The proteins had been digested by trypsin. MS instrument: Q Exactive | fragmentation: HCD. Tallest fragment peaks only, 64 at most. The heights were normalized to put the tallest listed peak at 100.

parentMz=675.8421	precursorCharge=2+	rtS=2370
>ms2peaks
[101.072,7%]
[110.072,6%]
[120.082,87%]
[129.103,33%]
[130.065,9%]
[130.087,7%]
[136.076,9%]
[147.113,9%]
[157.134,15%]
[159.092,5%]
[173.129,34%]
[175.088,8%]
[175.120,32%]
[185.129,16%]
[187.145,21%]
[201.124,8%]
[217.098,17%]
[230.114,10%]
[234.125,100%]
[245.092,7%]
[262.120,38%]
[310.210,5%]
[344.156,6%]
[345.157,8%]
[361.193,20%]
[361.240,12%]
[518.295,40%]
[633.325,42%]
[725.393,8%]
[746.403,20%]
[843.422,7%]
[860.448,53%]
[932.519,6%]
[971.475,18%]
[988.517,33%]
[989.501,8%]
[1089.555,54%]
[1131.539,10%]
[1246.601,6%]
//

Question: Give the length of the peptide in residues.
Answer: The peptide has 11 residues.

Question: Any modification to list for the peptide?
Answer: No, nothing to report.

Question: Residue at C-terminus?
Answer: That is arginine (R).

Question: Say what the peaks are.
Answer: 175.120: y1, 518.295: y4, 633.325: y5, 746.403: y6, 860.448: y7, 988.517: y8, 1089.555: y9, 262.120: b2, 843.422: y7-NH3, 971.475: y8-NH3, 245.092: b2-NH3, 345.157: b3-H2O, 234.125: a2, 230.114: int(TQ), 344.156: int(TQN), 101.072: Imm-Q, 120.082: Imm-F

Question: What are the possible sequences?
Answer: NFTQNIDTLER, very strong, 99%